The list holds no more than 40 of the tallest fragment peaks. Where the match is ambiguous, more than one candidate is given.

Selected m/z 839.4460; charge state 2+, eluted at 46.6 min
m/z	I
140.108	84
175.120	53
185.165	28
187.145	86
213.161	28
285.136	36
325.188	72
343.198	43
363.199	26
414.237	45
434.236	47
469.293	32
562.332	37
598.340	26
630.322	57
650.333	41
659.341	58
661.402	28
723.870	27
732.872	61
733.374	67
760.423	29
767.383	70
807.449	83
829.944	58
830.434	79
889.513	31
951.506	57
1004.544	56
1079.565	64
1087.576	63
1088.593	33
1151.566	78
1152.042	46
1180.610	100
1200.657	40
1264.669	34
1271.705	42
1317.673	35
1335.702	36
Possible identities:
  GTK[Propionyl]ALM[Oxidation]DEVVKATSR: 90%
PTMs: propionylation on K3 and oxidation on M6
Calculated monoisotopic mass: 1676.8767 Da
Precursor mass error: +0.4 ppm
Matched intensity: 50%
Bonds covered: 11 of 14
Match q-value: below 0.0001
Order not fixed by the main ion series: G1-T2, E8-V9, T13-S14
Explained peaks:
ion	m/z
y_1	175.120
b_3-H2O	325.188
b_3	343.198
y_3	363.199
b_4	414.237
y_4	434.236
y_5	562.332
y_12-H2O++	659.341
y_6	661.402
y_13++	760.423
prec-CH4SO++	807.449
prec-H2O++	830.434
y_8	889.513
y_9	1004.544
y_10-CH4SO	1087.576
y_10	1151.566
y_11-CH4SO	1200.657
y_11	1264.669
y_12-CH4SO	1271.705
y_12-H2O	1317.673
y_12	1335.702

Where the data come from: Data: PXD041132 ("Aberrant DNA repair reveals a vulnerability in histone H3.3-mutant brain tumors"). Organism: Homo sapiens. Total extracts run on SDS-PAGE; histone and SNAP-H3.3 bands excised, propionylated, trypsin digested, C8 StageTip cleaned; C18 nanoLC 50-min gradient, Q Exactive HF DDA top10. Recorded for this sample: strain: U2OS; material: cells (histone gel bands from total extract). enzyme=trypsin. Instrument: Q Exactive HF; fragmentation: HCD.